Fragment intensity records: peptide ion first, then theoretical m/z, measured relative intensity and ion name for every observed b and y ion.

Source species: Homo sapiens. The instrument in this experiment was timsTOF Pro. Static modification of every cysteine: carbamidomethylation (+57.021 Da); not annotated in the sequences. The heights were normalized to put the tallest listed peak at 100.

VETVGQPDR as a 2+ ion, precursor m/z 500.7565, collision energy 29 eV
330.166 49 (b3)
387.199 87 (y3)
572.279 100 (y5)
671.347 41 (y6)
772.395 89 (y7)
901.437 35 (y8)

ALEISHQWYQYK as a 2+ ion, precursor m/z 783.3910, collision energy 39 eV
314.171 100 (b3)
438.235 37 (y3)
514.287 50 (b5)
601.298 34 (y4)
651.346 40 (b6)
779.405 36 (b7)
787.377 33 (y5)
965.484 29 (b8)
1052.495 32 (y7)
1128.547 23 (b9)
1139.527 28 (y8)

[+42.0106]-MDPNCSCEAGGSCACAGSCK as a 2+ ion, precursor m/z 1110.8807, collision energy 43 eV
451.197 90 (y4)
500.181 10 (b4)
522.234 36 (y5)
660.212 100 (b5)
682.265 59 (y6)
747.244 53 (b6)
753.302 90 (y7)
907.274 68 (b7)
913.332 11 (y8)
1036.317 77 (b8)
1057.386 61 (y10)
1185.445 63 (y12)

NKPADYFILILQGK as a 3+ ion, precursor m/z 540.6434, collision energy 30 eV
243.145 43 (b2)
418.701 55 (b7++)
445.277 49 (y4)
526.262 32 (b5)
558.361 15 (y5)
671.445 100 (y6)
689.325 41 (b6)
836.394 33 (b7)
949.478 22 (b8)

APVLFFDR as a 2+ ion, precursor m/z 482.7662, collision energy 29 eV
437.214 69 (y3)
584.283 99 (y4)
697.367 100 (y5)
796.435 17 (y6)
893.488 22 (y7)

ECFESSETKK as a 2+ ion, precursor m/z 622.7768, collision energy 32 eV
290.081 44 (b2)
376.255 89 (y3)
437.149 65 (b3)
592.330 66 (y5)
679.362 35 (y6)
808.405 94 (y7)
955.473 100 (y8)

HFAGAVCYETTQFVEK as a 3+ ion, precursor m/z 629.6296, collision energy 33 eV
276.155 90 (y2)
285.135 75 (b2)
356.172 63 (b3)
484.230 44 (b5)
518.221 61 (b9++)
583.299 73 (b6)
743.329 100 (b7)
852.446 81 (y7)
906.393 45 (b8)
981.489 20 (y8)
1035.435 9 (b9)

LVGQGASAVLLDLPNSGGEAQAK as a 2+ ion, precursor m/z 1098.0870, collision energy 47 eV
213.160 22 (b2)
346.208 24 (y3)
398.240 14 (b4)
417.246 19 (y4)
455.261 19 (b5)
526.298 32 (b6)
546.288 26 (y5)
603.310 22 (y6)
613.330 12 (b7)
660.331 27 (y7)
684.367 52 (b8)
747.363 40 (y8)
783.436 71 (b9)
861.406 16 (y9)
896.520 47 (b10)
958.459 86 (y10)
1009.604 17 (b11)
1071.543 100 (y11)
1124.631 36 (b12)
1186.570 35 (y12)
1237.715 25 (b13)
1299.654 52 (y13)
1334.768 15 (b14)
1412.738 20 (y14)
1448.811 11 (b15)
1511.806 20 (y15)
1582.844 6 (y16)
1649.886 8 (b18)
1669.875 14 (y17)

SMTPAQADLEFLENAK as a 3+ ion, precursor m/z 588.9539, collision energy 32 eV
320.127 32 (b3)
482.261 47 (y8++)
488.217 100 (b5)
574.320 40 (y5)
721.388 31 (y6)
723.367 47 (y13++)
802.340 51 (b8)
850.430 29 (y7)
915.424 39 (b9)
1078.542 35 (y9)
1149.579 33 (y10)

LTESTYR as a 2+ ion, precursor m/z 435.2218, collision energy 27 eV
439.230 50 (y3)
526.262 38 (y4)
532.261 34 (b5)
655.305 100 (y5)
756.352 41 (y6)